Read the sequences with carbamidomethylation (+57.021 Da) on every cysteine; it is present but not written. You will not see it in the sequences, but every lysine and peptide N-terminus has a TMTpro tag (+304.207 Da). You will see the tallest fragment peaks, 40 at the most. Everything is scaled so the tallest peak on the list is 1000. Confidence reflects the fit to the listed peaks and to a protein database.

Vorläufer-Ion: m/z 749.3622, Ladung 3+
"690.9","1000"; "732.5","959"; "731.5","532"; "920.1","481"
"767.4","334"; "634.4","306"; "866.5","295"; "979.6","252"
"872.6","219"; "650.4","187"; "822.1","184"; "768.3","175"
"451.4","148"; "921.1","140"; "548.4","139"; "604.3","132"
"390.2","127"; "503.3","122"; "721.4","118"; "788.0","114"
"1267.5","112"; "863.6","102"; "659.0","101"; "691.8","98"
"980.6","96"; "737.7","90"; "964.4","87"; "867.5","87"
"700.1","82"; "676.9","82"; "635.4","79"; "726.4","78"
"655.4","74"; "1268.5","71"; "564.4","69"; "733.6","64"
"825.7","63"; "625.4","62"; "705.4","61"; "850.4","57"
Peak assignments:
ion	m/z
y(3)	390.2
y(4)	503.3
y(5)	604.3
b(8)-H2O++	625.4
b(8)++	634.4
b(9)++	690.9
b(10)-H2O++	731.5
y(6)	767.4
y(6) M+1	768.3
b(11)++	822.1
b(4)	850.4
b(12)-H2O++	863.6
y(7)	866.5
y(7) M+1	867.5
b(12)++	872.6
b(13)-H2O++	920.1
b(5)	964.4
y(8) or b(14)++	979.6
b(8)	1267.5
b(8) M+1	1268.5
Shortlist:
1. DEDWNMGDIVYTLTNR	0.99
Mods: only the fixed ones | Molecular formula: C91[13C]7H149N23[15N]2O33S | Theoretical neutral mass: 2245.0646 Da | Explained intensity: 63% | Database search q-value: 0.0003 | Species: Homo sapiens | Precursor neutral mass: 2245.065 Da

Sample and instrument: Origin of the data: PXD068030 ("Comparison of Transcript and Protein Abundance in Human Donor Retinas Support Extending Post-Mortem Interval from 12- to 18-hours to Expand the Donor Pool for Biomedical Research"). The sample analysed here came from Homo sapiens. Experimental condition: material: retina (macular punch inferior to fovea); mixed in multiplex: post-mortem interval 12 h and 18 h, 7 donors; fraction: high pH fraction 26% acetonitrile. Enzyme used for proteolysis: trypsin. Acquisition details: instrument Orbitrap Eclipse, fragmentation CID. The fragment scans are low resolution (about ±0.5 m/z).